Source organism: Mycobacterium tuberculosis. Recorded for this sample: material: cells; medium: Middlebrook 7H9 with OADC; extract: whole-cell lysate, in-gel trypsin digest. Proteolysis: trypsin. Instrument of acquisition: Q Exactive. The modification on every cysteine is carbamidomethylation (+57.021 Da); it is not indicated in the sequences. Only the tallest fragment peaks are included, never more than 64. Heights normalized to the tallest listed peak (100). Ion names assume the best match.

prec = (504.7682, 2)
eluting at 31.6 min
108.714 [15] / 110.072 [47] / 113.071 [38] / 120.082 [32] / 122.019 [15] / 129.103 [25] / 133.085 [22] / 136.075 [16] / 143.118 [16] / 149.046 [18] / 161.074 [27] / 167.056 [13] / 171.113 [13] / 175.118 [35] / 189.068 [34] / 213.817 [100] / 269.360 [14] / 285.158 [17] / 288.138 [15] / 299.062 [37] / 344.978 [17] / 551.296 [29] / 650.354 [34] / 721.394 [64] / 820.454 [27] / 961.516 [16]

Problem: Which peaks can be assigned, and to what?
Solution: {"y1": 175.118, "y4": 551.296, "y5": 650.354, "y6": 721.394, "y7": 820.454, "b2": 189.068, "b3": 288.138, "a2": 161.074, "immonium Y": 136.075}

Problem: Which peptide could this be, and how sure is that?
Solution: {"GMVAVNYVR": 0.99}

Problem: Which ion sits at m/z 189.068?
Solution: The peak at m/z 189.068 is the ion b2, which here means the first 2 residues (GM), charge 1+.

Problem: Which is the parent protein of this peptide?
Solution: ESX-5 secretion system protein EccC5 (eccC5, P9WNA5), residues 1069 to 1077.

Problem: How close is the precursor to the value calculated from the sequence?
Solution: The m/z calculates to 504.7684, so the error is -0.4 ppm.